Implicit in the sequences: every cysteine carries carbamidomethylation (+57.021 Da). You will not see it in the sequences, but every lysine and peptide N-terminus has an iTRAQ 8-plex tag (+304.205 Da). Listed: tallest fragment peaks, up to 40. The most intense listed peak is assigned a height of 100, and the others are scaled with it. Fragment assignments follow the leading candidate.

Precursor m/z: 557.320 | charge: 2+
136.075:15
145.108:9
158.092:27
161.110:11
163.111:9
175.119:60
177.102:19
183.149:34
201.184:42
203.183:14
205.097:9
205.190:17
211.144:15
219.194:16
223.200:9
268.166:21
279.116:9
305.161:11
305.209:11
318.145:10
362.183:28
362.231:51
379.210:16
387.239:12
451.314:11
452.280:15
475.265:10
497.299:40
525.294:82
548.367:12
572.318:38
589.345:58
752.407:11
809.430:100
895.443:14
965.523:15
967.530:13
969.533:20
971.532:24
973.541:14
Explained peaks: 175.119 y1 +R, 379.210 y3 +GF, 589.345 y5 +PI, 752.407 y6 +Y, 362.231 b1 +G, 525.294 b2 +Y, 158.092 y1-NH3, 305.161 y2-NH3, 362.183 y3-NH3, 475.265 y4-NH3, 572.318 y5-NH3, 497.299 a2, 177.102 internal-GF-CO, 183.149 internal-PI-CO, 205.097 internal-GF, 211.144 internal-PI, 268.166 internal-PIG, 136.075 Imm-Y
Top candidate: GYPIGFR (prob. 95%)
PTMs: only the fixed ones | Monoisotopic mass: 1112.6285 Da | Matched intensity: 57% | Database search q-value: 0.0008 | Protein's organism: Phaeodactylum tricornutum | Neutral mass: 1112.625 Da

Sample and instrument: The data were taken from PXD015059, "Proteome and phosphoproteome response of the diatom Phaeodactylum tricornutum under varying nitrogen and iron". Taxonomy: Phaeodactylum tricornutum. Recorded for this sample: material: cells. Proteins were cut into peptides with trypsin. The instrument was LTQ Orbitrap Velos.